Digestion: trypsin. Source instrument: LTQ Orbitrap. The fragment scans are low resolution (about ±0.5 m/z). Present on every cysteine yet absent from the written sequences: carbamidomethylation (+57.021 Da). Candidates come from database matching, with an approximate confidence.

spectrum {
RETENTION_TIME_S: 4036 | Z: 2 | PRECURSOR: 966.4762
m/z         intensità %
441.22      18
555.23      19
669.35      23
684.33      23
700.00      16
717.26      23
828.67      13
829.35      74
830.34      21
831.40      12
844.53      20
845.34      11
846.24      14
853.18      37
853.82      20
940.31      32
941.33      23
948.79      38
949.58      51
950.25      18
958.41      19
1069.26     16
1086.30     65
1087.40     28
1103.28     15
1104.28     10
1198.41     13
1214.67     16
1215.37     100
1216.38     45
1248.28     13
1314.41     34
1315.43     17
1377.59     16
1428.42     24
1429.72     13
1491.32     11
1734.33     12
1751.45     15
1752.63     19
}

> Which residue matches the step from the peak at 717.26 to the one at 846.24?
Gap 128.98: glutamate (E), residue mass 129.04.

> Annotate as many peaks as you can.
ion	m/z
y3 +FLR[Label:13C(6)]	441.22
y4 +N	555.23
y5 +N	669.35
y6 +C	829.35
y7 +E	958.41
y8 +Q	1086.30
y9 +E	1215.37
y10 +V	1314.41
y11 +N	1428.42
y13^2+ +NY	853.18
b6	717.26
b7 +E	846.24
b9 +QE	1103.28
b11 +CN	1377.59
b12 +N	1491.32
y9-NH3	1198.41
y6 13C	830.34
y8 13C	1087.40
b9 13C	1104.28
y9 13C	1216.38
y10 13C	1315.43

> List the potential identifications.
IINYNVEQECNNFLR[Label:13C(6)]
ID confidence: secure

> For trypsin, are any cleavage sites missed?
No, none.